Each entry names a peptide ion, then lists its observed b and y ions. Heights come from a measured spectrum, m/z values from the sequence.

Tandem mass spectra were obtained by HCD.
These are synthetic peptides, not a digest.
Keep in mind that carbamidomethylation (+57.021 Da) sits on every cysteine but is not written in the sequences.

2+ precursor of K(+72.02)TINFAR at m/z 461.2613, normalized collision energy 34
175.119(30) (y1)
246.156(9) (y2)
302.171(16) (b2)
393.224(13) (y3)
415.255(2) (b3)
507.267(44) (y4)
620.352(100) (y5)
676.366(2) (b5)
721.399(84) (y6)

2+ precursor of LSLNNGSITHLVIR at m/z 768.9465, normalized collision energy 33
175.119(60) (y1)
201.123(34) (b2)
288.203(34) (y2)
314.207(6) (b3)
387.271(41) (y3)
428.250(9) (b4)
498.303(10) (y9 2+)
500.355(29) (y4)
542.293(4) (b5)
555.325(18) (y10 2+)
599.315(4) (b6)
612.346(28) (y11 2+)
637.414(55) (y5)
668.888(20) (y12 2+)
712.404(17) (y13 2+)
738.462(97) (y6)
851.546(50) (y7)
938.578(52) (y8)
995.600(100) (y9)
1037.537(7) (b10)
1109.643(79) (y10)
1150.621(8) (b11)
1223.686(66) (y11)
1336.770(12) (y12)
1423.802(7) (y13)

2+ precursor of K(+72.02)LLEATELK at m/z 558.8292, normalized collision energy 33
147.113(20) (y1)
260.197(24) (y2)
281.166(1) (y5 2+)
314.207(25) (b2)
389.239(7) (y3)
427.292(14) (b3)
490.287(10) (y4)
556.334(2) (b4)
561.324(21) (y5)
627.371(1) (b5)
690.367(31) (y6)
728.419(1) (b6)
803.451(100) (y7)
857.461(1) (b7)
916.535(28) (y8)

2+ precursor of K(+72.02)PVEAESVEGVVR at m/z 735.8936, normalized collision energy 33
175.119(22) (y1)
274.187(5) (y2)
298.176(22) (b2)
397.245(70) (b3)
430.277(21) (y4)
526.287(13) (b4)
559.320(15) (y5)
597.324(5) (b5)
635.836(43) (y12 2+)
658.388(8) (y6)
745.420(34) (y7)
874.463(40) (y8)
945.500(75) (y9)
1074.543(100) (y10)
1173.611(60) (y11)
1270.664(53) (y12)

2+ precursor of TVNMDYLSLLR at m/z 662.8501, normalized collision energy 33
175.119(18) (y1)
201.123(32) (b2)
288.203(7) (y2)
315.166(21) (b3)
401.287(5) (y3)
488.319(22) (y4)
505.771(7) (y8 2+)
601.403(22) (y5)
724.297(1) (b6)
764.466(45) (y6)
879.493(57) (y7)
1010.534(43) (y8)
1124.577(100) (y9)
1223.645(1) (y10)

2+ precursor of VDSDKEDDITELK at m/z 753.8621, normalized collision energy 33
147.113(100) (y1)
215.103(53) (b2)
260.197(78) (y2)
302.135(12) (b3)
389.239(17) (y3)
417.162(16) (b4)
490.287(34) (y4)
545.785(35) (y9 2+)
603.298(12) (y10 2+)
603.371(21) (y5)
646.814(45) (y11 2+)
674.299(13) (b6)
704.328(55) (y12 2+)
718.398(22) (y6)
833.425(46) (y7)
904.353(36) (b8)
962.468(78) (y8)
1017.437(15) (b9)
1090.563(30) (y9)
1205.590(18) (y10)
1292.622(22) (y11)

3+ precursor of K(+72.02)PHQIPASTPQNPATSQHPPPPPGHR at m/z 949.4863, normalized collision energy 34
175.119(13) (y1)
282.156(1) (y5 2+)
298.176(5) (b2)
330.682(4) (y6 2+)
379.209(25) (y7 2+)
427.735(13) (y8 2+)
435.235(8) (b3)
466.252(4) (y4)
466.253(4) (b8 2+)
496.265(1) (y9 2+)
563.294(18) (b4)
563.305(18) (y5)
660.358(14) (y6)
676.378(15) (b5)
686.354(2) (b12 2+)
738.379(5) (y14 2+)
757.410(25) (y7)
820.923(2) (b15 2+)
854.463(100) (y8)
859.430(2) (y16 2+)
907.956(10) (y17 2+)
931.500(5) (b8)
958.480(2) (y18 2+)
991.522(10) (y9)
996.998(2) (b18 2+)
1001.996(2) (y19 2+)
1032.547(6) (b9)
1037.514(2) (y20 2+)
1086.041(34) (y21 2+)
1119.581(2) (y10)
1142.577(7) (b21 2+)
1142.583(7) (y22 2+)
1206.612(5) (y23 2+)
1206.613(5) (y11)
1257.659(2) (b11)
1275.141(3) (y24 2+)
1307.660(5) (y12)
1371.702(4) (b12)
1475.750(8) (y14)
1589.793(1) (y15)
1814.905(1) (y17)
1855.930(3) (b17)

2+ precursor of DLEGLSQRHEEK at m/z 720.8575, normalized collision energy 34
147.113(44) (y1)
229.118(97) (b2)
276.155(34) (y2)
358.161(19) (b3)
415.182(47) (b4)
457.228(16) (y7 2+)
513.770(12) (y8 2+)
518.762(11) (b9 2+)
542.281(60) (y9 2+)
583.283(27) (b10 2+)
606.802(61) (y10 2+)
647.805(41) (b11 2+)
663.344(52) (y11 2+)
698.358(16) (y5)
743.357(10) (b7)
826.417(24) (y6)
899.458(27) (b8)
913.449(100) (y7)
1026.533(14) (y8)
1036.517(42) (b9)
1083.554(90) (y9)
1165.560(41) (b10)
1212.597(49) (y10)
1294.602(12) (b11)

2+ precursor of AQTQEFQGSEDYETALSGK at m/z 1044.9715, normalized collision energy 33
200.103(84) (b2)
204.134(48) (y2)
291.166(100) (y3)
404.250(42) (y4)
475.287(50) (y5)
576.335(55) (y6)
705.378(41) (y7)
1256.564(55) (y12)

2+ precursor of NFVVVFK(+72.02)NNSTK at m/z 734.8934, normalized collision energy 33
147.113(13) (y1)
262.119(70) (b2)
335.193(7) (y3)
361.187(100) (b3)
449.235(12) (y4)
460.255(19) (b4)
563.278(31) (y5)
763.394(23) (y6)
910.463(53) (y7)
1009.531(67) (y8)
1108.600(77) (y9)
1207.668(25) (y10)

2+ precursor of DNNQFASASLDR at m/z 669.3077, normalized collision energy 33
175.119(100) (y1)
230.077(18) (b2)
344.120(15) (b3)
403.230(22) (y3)
472.179(17) (b4)
490.262(22) (y4)
561.299(22) (y5)
648.331(79) (y6)
719.368(99) (y7)
848.353(8) (b8)
866.437(94) (y8)
994.495(16) (y9)
1108.538(8) (y10)